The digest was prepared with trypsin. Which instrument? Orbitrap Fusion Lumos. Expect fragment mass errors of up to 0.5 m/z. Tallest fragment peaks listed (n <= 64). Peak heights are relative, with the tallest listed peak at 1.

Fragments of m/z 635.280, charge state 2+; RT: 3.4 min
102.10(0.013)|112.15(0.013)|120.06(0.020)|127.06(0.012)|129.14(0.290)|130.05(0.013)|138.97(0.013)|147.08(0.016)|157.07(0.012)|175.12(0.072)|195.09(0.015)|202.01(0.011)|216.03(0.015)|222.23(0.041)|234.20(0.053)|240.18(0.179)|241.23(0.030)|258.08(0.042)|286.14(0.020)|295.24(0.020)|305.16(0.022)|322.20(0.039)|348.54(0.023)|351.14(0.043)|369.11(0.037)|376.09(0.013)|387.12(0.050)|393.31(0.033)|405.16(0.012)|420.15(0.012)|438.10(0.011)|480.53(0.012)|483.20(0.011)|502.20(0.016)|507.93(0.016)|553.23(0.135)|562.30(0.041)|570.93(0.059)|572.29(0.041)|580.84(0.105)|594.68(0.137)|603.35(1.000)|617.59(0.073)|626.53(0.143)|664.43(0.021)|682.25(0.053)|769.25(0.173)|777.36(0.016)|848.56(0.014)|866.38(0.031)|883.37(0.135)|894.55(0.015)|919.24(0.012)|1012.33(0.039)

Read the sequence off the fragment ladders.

The precursor at m/z 635.280, charge 2+, has a neutral mass of 1268.545 Da.

From a start of water plus a proton (19.018), the y ions read from the C-terminal end:
y1 175.12: +156.10 = R
y2 322.20: +147.08 = F
y3 393.31: +71.11 = A
y4 553.23: +159.92 = C(+57.02)
y5 682.25: +129.02 = E
y6 769.25: +87.00 = S
y7 883.37: +114.12 = N
y8 1012.33: +128.96 = E
Remainder from the last y ion to MH+: 257.22 = perhaps A + W, or C(+57.02) + P, or E + K/Q, or R + T (order unknown)

b series, read from the N-terminus, beginning at a proton (1.007):
b2 258.08: +257.07 = perhaps A + W, or C(+57.02) + P, or E + K/Q, or R + T (order unknown)
b3 387.12: +129.04 = E

What the steps support is <257.07>ENSEC(+57.02)AFR; they leave the rest open.

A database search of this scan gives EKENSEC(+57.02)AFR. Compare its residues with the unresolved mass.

Gap 257.07 -> EK (257.138)
The whole peptide comes to 1268.546 Da, against 1268.545 measured.

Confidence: high
Ion assignments:
175.12 y(1)
322.20 y(2)
393.31 y(3)
553.23 y(4)
682.25 y(5)
769.25 y(6)
883.37 y(7)
1012.33 y(8)
570.93 y(9)²⁺
258.08 b(2)
387.12 b(3)
305.16 y(2)-NH3
866.38 y(7)-NH3
240.18 b(2)-H2O
369.11 b(3)-H2O
626.53 prec-H2O²⁺
120.06 imm. F